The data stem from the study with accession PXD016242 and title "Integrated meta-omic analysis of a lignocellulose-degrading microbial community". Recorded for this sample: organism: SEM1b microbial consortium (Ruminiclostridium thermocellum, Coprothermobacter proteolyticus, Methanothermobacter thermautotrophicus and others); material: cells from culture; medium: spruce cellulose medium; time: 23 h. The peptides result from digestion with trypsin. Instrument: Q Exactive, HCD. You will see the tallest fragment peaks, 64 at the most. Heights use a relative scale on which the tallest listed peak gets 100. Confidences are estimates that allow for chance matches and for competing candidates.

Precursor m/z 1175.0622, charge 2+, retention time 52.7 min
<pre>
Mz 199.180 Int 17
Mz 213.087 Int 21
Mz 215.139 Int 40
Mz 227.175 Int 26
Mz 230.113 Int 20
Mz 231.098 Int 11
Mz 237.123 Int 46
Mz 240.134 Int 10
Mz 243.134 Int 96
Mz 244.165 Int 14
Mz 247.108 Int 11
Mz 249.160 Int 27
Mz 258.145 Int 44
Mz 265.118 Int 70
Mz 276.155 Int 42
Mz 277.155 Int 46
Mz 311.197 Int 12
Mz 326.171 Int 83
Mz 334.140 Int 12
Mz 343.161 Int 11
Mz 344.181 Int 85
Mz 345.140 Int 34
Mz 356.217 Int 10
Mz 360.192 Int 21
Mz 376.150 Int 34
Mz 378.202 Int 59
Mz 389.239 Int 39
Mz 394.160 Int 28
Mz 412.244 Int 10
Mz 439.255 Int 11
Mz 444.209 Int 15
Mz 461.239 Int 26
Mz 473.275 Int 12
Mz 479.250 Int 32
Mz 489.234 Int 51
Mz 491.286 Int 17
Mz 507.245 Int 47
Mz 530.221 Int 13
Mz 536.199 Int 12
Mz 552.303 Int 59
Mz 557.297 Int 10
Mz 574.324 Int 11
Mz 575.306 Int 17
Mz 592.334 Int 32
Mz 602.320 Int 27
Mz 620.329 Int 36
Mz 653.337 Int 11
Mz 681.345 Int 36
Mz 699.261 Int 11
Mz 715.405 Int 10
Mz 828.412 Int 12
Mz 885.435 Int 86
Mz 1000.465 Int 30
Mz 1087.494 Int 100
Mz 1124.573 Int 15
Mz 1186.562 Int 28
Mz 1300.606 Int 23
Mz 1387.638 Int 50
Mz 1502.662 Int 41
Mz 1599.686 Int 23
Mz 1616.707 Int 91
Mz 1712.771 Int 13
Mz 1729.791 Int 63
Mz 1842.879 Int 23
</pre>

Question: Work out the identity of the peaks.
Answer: y2+ at 276.155; y3+ at 389.239; y4+ at 552.303; y5+ at 681.345; y6+ at 828.412; y7+ at 885.435; y8+ at 1000.465; y9+ at 1087.494; y10+ at 1186.562; y11+ at 1300.606; y12+ at 1387.638; y13+ at 1502.662; y14+ at 1616.707; y15+ at 1729.791; y16+ at 1842.879; b2+ at 243.134; b3+ at 344.181; b4+ at 507.245; b5+ at 620.329; y2-H2O+ at 258.145; y14-NH3+ at 1599.686; y15-NH3+ at 1712.771; b3-H2O+ at 326.171; b4-H2O+ at 489.234; b5-H2O+ at 602.320; b6-H2O+ at 715.405; a2+ at 215.139; a4+ at 479.250; a5+ at 592.334; internal LL-CO at 199.180; internal ET-H2O at 213.087; internal LL at 227.175; internal ET at 231.098; internal TY-CO at 237.123; internal TY-H2O at 247.108; internal YL-CO at 249.160; internal TY at 265.118; internal YL at 277.155; internal GFE at 334.140; internal LND at 343.161; internal TYL-H2O at 360.192; internal ETY-H2O at 376.150; internal TYL at 378.202; internal ETY at 394.160; internal TYLL at 491.286

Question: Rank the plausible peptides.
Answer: LETYLLNDSNVSDGFEYIEK - 0.99

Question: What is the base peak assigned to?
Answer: m/z 1087.494 is labelled y9+, which refers to the last 9 residues (SDGFEYIEK), charge 1+.

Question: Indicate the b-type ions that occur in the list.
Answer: b2, b3, b4 and b5.

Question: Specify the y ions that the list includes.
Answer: y2, y3, y4, y5, y6, y7, y8, y9, y10, y11, y12, y13, y14, y15 and y16.

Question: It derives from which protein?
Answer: Uncharacterized protein (Cthe_1101, A3DEF4, Acetivibrio thermocellus), residues 77 to 96.